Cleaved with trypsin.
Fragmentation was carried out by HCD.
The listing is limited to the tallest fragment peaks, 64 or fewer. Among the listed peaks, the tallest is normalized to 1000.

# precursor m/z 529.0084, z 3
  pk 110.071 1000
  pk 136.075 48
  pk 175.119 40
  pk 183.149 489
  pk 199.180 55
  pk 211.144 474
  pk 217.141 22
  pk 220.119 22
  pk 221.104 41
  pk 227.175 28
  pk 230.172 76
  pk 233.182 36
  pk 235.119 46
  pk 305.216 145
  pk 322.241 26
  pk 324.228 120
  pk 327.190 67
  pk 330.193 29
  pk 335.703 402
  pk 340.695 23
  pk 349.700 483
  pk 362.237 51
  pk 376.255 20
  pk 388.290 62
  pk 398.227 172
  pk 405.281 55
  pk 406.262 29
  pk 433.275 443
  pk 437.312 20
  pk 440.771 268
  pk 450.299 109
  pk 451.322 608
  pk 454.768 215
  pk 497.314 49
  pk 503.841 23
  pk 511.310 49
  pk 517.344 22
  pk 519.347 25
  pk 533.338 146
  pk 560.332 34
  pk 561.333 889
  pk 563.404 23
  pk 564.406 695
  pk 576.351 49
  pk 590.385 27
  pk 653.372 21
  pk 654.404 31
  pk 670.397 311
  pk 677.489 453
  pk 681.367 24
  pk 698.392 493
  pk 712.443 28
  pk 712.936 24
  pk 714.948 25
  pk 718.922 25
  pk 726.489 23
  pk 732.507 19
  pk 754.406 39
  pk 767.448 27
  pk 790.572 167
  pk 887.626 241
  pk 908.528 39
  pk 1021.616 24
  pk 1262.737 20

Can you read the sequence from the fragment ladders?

The precursor has m/z 529.0084 and charge 3+, which gives a neutral mass of 1584.003 Da.

Here is the y series, read from the C-terminus and starting from water plus a proton (19.018):
y1 451.322: +432.304 = K(+304.21)
y2 564.406: +113.084 = L/I
y3 677.489: +113.083 = L/I
y4 790.572: +113.083 = L/I
y5 887.626: +97.054 = P
From the end of the y ladder to the whole peptide (MH+): 697.38 = residues not identified by this step

b ladder (N-terminus first), start = proton (1.007):
b1 433.275: +432.268 = Q with the terminal +304.21
b2 561.333: +128.058 = Q
b3 698.392: +137.059 = H
b5 908.528: +210.136 = perhaps L/I + P (order unknown)
b6 1021.616: +113.088 = L/I
Mass difference, last b ion to MH+ minus H2O: 545.38 = perhaps K(+304.21) + L/I (order unknown)

[TMTpro]-QQHPLILK[TMTpro], calculated mass 1584.001 Da, is the peptide that was matched. The mass differences alone cannot distinguish L from I.

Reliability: secure, 99%
Matched peaks: y1 = 451.32; y2 = 564.41; y3 = 677.49; y4 = 790.57; y5 = 887.63; b1 = 433.28; b2 = 561.33; b3 = 698.39; b3++ = 349.70; b4++ = 398.23; b5 = 908.53; b5++ = 454.77; b6 = 1021.62; b6++ = 511.31; b3-NH3 = 681.37; b3-H2O++ = 340.70; a1 = 405.28; a2 = 533.34; a3 = 670.40; internal PL-CO = 183.15; internal LI-CO = 199.18; internal PL = 211.14; internal LI = 227.18; internal HP = 235.12; internal PLI = 324.23; internal PLIL = 437.31; imm(H) = 110.07; tag ion = 305.22